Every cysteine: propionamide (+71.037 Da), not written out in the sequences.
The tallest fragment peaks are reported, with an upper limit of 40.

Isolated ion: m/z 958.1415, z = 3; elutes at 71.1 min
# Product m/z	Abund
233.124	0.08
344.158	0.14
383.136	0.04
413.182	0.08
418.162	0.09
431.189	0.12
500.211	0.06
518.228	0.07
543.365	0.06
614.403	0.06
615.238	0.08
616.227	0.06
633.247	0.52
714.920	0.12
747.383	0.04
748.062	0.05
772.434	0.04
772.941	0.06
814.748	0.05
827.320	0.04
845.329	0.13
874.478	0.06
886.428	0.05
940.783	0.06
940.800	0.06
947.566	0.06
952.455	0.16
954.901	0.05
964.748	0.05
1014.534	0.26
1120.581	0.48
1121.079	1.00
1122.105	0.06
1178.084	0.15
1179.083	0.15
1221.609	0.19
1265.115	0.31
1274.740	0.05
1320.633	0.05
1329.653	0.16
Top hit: SQQSSDPDPNCVDRPVEGYLAVAVVR (0.90)
Elemental formula: C121H194N36O43S
Monoisotopic mass: 2871.3821 Da
Explained intensity: 80%
Bonds covered: 10 of 25
Protein: Lactotransferrin (LTF, P02788)
Position in protein: 436-461
Measured neutral mass: 2871.403 Da
Peak labels:
y20^2+ isotope 1121.079
b6 633.247
y20^2+ 1120.581
y23^2+ 1265.115
y18^2+ 1014.534
y22^2+ 1221.609
precursor-NH3^3+ 952.455
y21^2+ 1178.084
b3 344.158
b8 845.329
y13^2+ 714.920
b4 431.189
b4-H2O 413.182
b6-H2O 615.238
b5 518.228
b6-NH3 616.227
b5-H2O 500.211
y5 543.365
y14^2+ isotope 772.941
y6 614.403
y9 947.566
b17-NH3^2+ 954.901
y24-NH3^2+ 1320.633
y14^2+ 772.434
b8-H2O 827.320

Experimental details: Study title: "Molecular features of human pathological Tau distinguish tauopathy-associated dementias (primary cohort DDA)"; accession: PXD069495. The biological source of the sample is Homo sapiens. Conditions of this sample: material: cerebral cortex; clinical group: Alzheimer disease; extract: sarkosyl-insoluble fraction. Proteins were digested with trypsin. Acquired on timsTOF Pro.